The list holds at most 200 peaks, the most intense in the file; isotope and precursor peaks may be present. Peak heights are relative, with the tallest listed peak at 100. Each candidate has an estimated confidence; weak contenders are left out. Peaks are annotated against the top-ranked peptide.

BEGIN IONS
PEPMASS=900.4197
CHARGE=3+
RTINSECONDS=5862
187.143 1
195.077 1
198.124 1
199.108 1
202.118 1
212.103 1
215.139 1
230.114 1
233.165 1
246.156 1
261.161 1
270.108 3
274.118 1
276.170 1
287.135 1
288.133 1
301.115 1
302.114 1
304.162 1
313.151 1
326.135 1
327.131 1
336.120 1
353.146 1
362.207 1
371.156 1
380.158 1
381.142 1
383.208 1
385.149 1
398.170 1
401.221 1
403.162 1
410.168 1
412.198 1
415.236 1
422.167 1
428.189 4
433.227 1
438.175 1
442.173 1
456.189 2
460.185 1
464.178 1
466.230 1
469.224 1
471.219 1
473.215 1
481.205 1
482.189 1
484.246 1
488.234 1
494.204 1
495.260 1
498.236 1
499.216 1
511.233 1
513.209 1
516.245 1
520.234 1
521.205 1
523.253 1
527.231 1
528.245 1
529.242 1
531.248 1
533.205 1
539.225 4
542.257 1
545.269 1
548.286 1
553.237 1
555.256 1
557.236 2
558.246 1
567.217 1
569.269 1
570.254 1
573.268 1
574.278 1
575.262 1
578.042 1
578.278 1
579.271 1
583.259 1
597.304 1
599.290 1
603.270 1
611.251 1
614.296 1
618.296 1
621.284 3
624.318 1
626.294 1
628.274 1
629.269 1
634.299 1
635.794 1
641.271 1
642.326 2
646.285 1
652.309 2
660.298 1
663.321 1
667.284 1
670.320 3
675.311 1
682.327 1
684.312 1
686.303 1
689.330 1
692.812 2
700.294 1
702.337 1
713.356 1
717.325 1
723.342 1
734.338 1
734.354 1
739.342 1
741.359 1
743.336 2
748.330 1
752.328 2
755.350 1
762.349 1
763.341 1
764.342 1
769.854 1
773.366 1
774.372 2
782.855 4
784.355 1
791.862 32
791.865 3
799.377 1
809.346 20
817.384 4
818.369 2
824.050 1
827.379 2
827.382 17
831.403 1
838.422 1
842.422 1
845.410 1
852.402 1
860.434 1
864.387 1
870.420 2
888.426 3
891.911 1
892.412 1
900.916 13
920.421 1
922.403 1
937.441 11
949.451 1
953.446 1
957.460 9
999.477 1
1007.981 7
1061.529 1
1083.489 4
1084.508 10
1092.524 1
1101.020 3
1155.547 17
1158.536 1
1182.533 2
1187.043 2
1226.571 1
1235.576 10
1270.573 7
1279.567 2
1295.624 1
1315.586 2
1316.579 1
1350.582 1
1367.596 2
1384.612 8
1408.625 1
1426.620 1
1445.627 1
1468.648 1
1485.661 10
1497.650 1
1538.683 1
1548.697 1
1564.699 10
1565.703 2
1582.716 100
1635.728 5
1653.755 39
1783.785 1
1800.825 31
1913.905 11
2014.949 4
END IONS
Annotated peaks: 304.162: y2 +ER | 520.234: y4 +SE | 621.284: y5 +T | 752.328: y6 +M | 809.346: y7 +G | 937.441: y8 +K | 469.224: y8(2+) | 1084.508: y9 +F | 1155.547: y10 +A | 578.278: y10(2+) | 1270.573: y11 +D | 635.794: y11(2+) | 1384.612: y12 +N | 692.812: y12(2+) | 1485.661: y13 +T | 743.336: y13(2+) | 1582.716: y14 +P | 791.862: y14(2+) | 1653.755: y15 +A | 827.382: y15(2+) | 1800.825: y16 +F | 1913.905: y17 +L | 957.460: y17(2+) | 2014.949: y18 +T | 1007.981: y18(2+) | 1101.020: y19(2+) +W | 1158.536: y20(2+) +D | 1187.043: y21(2+) +G | 1235.576: y22(2+) +P | 824.050: y22(3+) | 230.114: b2 +TQ | 499.216: b5 +PGD | 287.135: y2-17 | 603.270: y5-18 | 920.421: y8-17 | 569.269: y10-18(2+) | 1367.596: y12-17 | 1468.648: y13-17 | 1564.699: y14-18 | 782.855: y14-18(2+) | 818.369: y15-18(2+) | 1783.785: y16-17 | 891.911: y16-18(2+) | 999.477: y18-17(2+) | 1226.571: y22-18(2+) | 212.103: b2-18 | 481.205: b5-18 | 482.189: b5-17 | 667.284: b6-18 | 202.118: a2 | 471.219: a5 | 187.143: int TL-28 | 199.108: int PT | 215.139: int TL | 233.165: int LF-28 | 261.161: int LF | 270.108: int PGD | 274.118: int DW-28 | 276.170: int FK | 288.133: int WT | 301.115: int NDA | 302.114: int DW | 313.151: int PTN | 362.207: int TLF | 383.208: int WTL-18 | 385.149: int DWT-18 | 398.170: int QPGD | 401.221: int WTL | 403.162: int DWT | 456.189: int PGDW | 460.185: int GDWT | 516.245: int DWTL | 548.286: int WTLF | 557.236: int PGDWT | 646.285: int PTNDAF | 670.320: int PGDWTL | 892.412: y16-18(2+) M+1 | 1565.703: y14-18 M+1
Peptide: TQPGDWTLFAPTNDAFKGMTSEER
Assignment confidence: 0.99
PTMs: none
Backbone bonds with an ion: 20 of 23
Termini: one end was not made by the enzyme

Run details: Origin (species): Mus musculus. Sample conditions: strain: CBB6F1; material: mandible (dentary); genotype: wild type; treatment: post-mortem at 21 °C; time: 24 h post-mortem. The proteins underwent trypsin digestion. Acquired on Q Exactive.